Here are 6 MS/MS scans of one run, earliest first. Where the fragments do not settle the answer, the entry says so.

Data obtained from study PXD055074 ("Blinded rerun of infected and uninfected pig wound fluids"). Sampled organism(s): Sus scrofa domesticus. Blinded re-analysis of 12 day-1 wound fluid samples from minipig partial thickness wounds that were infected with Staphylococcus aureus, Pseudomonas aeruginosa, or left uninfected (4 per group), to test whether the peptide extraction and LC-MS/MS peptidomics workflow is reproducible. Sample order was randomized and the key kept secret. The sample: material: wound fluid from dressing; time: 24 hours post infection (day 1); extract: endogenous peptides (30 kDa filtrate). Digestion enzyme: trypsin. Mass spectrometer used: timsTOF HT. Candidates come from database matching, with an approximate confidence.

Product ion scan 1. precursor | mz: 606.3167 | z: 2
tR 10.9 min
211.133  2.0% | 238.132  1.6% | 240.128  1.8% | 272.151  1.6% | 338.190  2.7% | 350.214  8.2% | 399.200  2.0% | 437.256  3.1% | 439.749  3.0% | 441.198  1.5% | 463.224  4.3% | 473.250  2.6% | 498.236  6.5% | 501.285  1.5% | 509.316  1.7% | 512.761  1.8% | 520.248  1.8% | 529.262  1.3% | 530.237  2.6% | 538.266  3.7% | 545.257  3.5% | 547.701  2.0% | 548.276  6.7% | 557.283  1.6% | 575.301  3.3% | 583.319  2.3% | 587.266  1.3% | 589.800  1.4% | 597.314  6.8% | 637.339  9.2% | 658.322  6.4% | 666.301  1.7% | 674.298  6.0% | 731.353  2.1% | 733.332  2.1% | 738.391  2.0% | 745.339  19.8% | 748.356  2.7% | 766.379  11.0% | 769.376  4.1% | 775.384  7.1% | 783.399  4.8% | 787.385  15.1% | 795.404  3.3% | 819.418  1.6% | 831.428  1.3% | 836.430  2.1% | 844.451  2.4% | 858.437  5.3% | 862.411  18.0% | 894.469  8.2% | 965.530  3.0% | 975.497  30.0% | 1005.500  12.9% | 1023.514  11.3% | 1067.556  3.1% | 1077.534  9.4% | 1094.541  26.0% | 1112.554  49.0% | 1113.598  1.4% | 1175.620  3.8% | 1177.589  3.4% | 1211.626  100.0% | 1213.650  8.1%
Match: VHLSAEEKEAV
Confidence: near certain, 99%
Elemental formula: C52H86N14O19
Precursor error: -0.4 ppm
Bond coverage: 9 of 10
Precursor neutral mass: 1210.619 Da
Peptide ends: one end was not made by the enzyme
Annotated peaks: 1211.626 (parent); 1112.554 (y10); 975.497 (y9); 1094.541 (b10); 862.411 (y8); 1005.500 (b9-H2O); 1023.514 (b9); 766.379 (b7); 1077.534 (b10-NH3); 637.339 (b6); 350.214 (b3); 894.469 (b8); 775.384 (y7); 597.314 (parent-H2O²⁺); 548.276 (y10-NH3²⁺); 575.301 (y5); 437.256 (b4); 748.356 (b7-H2O); 557.283 (y5-H2O)

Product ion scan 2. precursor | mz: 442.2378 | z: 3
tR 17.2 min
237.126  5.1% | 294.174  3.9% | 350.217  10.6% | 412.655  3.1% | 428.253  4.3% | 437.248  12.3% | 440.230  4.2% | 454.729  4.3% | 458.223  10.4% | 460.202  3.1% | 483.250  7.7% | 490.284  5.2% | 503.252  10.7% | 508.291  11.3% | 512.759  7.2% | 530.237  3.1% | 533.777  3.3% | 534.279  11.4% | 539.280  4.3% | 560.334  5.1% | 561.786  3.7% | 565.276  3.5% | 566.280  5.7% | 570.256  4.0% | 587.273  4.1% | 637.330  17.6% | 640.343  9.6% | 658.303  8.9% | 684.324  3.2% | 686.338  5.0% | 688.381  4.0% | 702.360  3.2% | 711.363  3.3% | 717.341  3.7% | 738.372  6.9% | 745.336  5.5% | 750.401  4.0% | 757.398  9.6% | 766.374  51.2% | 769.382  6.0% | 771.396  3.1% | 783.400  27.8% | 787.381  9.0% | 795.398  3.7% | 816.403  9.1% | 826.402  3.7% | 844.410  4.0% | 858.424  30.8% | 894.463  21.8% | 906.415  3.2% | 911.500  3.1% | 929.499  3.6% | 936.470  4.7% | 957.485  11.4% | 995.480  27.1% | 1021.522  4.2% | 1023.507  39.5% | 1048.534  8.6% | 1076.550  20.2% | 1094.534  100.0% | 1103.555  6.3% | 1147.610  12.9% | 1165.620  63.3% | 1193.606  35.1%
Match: VHLSAEEKEAVL
Confidence: near certain, 99%
Elemental formula: C58H97N15O20
Precursor error: -8.9 ppm
Bond coverage: 9 of 11
Precursor neutral mass: 1323.692 Da
Peptide ends: one end was not made by the enzyme
Annotated peaks: 1094.534 (b10); 1165.620 (a11); 766.374 (b7); 1023.507 (b9); 1193.606 (b11); 894.463 (b8); 1076.550 (b10-H2O); 637.330 (b6); 437.248 (b4); 957.485 (y9-H2O); 508.291 (b5); 503.252 (b9-H2O²⁺); 350.217 (b3); 458.223 (internal AEEK); 738.372 (a7); 490.284 (b5-H2O); 688.381 (y6)

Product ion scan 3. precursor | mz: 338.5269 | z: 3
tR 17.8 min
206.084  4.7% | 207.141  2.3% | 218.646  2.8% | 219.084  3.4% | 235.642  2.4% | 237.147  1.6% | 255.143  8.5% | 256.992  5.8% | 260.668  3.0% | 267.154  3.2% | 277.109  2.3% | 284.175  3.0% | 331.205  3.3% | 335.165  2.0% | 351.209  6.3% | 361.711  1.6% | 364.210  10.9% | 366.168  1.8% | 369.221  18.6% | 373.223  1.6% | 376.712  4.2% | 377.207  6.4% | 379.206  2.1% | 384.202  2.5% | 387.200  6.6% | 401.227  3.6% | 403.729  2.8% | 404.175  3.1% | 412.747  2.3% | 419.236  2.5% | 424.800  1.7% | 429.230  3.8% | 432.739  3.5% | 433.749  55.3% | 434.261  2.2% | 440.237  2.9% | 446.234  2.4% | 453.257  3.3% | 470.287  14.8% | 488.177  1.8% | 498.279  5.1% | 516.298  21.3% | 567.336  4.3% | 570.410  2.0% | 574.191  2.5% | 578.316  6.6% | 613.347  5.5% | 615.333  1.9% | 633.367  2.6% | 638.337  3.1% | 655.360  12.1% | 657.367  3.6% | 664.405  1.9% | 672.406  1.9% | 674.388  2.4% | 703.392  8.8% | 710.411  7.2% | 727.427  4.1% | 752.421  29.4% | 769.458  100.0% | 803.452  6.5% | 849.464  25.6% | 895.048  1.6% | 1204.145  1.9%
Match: FPPRFPPR
Confidence: near certain, 99%
Elemental formula: C50H72N14O9
Precursor error: -1.8 ppm
Bond coverage: 5 of 7
Precursor neutral mass: 1012.559 Da
Peptide ends: one end was not made by the enzyme
Annotated peaks: 769.458 (y6); 433.749 (y7²⁺); 752.421 (y6-NH3); 849.464 (y7-NH3); 516.298 (y4); 369.221 (y3); 470.287 (a4); 655.360 (y5-NH3); 255.143 (y2-NH3); 498.279 (b4); 376.712 (y6-NH3²⁺); 401.227 (internal PRF); 672.406 (y5)

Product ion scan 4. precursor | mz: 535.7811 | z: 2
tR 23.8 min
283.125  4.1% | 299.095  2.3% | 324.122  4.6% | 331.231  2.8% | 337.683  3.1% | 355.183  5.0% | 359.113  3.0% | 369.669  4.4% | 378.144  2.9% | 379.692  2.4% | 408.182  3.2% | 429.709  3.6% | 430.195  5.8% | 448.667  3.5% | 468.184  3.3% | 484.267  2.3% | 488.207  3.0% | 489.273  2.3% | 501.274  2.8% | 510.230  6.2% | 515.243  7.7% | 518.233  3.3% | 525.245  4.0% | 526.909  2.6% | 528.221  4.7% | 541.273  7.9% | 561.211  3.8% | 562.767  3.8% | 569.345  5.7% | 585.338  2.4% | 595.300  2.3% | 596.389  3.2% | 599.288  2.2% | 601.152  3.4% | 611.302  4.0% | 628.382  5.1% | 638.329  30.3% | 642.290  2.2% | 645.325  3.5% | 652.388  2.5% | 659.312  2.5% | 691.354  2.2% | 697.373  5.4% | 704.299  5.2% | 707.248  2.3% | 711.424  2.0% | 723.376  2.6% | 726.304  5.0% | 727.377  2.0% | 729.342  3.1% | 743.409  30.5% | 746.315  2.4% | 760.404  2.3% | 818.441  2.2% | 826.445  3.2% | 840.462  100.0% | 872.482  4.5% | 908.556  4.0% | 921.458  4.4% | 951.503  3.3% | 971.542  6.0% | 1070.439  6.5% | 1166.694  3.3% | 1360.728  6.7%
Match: unknown
Precursor neutral mass: 1069.548 Da

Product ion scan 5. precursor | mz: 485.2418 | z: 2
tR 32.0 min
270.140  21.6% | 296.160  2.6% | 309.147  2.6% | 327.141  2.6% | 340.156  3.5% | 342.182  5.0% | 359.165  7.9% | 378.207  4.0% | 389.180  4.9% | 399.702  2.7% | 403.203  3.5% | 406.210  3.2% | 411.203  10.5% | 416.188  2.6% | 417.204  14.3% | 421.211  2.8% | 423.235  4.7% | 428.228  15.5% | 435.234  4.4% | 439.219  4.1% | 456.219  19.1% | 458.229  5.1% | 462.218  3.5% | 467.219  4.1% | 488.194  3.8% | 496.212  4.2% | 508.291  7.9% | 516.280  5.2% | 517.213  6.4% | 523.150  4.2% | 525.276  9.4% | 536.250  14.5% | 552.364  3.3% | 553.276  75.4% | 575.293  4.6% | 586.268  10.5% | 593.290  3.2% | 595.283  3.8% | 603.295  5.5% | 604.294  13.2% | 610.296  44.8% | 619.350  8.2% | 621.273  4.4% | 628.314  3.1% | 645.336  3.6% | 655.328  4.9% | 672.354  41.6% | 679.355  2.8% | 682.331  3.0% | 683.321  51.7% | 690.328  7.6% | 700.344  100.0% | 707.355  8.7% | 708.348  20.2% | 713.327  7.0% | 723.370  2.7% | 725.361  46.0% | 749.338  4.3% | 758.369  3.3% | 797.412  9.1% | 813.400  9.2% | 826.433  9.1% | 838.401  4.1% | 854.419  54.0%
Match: FPPPNFPGP
Confidence: very likely, 90%
Alternative assignments: PFPPNFPGP (long shot, 5%)
These differ by one swap of neighbours.
Elemental formula: C49H64N10O11
Precursor error: -6.8 ppm
Bond coverage: 5 of 8
Precursor neutral mass: 968.469 Da
Peptide ends: one end was not made by the enzyme
Annotated peaks (best match): 700.344 (b6); 553.276 (b5); 854.419 (b8); 683.321 (b6-NH3); 725.361 (y7); 610.296 (internal PPNFPG); 672.354 (a6); 270.140 (y3); 536.250 (b5-NH3); 342.182 (b3); 406.210 (internal PPPN); 628.314 (y6); 682.331 (b6-H2O)

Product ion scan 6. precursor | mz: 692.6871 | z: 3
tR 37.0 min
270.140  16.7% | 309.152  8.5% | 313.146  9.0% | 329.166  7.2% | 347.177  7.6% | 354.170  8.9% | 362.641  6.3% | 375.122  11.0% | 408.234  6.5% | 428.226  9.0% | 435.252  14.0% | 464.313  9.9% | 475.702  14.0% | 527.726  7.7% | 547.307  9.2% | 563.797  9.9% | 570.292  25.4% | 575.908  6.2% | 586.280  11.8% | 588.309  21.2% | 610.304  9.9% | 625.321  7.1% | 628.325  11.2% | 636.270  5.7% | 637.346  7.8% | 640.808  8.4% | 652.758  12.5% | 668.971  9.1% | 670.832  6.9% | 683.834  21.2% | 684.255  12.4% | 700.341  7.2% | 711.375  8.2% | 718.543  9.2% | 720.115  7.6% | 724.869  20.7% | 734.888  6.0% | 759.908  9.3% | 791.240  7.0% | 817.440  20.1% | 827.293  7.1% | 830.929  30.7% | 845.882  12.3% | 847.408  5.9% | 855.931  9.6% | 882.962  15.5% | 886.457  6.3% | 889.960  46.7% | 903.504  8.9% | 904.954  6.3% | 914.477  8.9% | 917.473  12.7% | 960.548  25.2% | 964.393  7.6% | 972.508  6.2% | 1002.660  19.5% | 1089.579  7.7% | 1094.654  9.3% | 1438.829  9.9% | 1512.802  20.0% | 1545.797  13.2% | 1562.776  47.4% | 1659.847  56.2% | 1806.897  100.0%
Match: FPPPNFPGPRFPPPNFPGP
Confidence: toss-up, 40%
Alternative assignments: none of these (toss-up, 60%)
Precursor neutral mass: 2075.039 Da
Annotated peaks: 1806.897 (b16); 1659.847 (b15); 724.869 (b13²⁺); 270.140 (y3); 1545.797 (b14); 309.152 (internal PPN); 1089.579 (b10-H2O); 700.341 (b6); 408.234 (internal PGPR)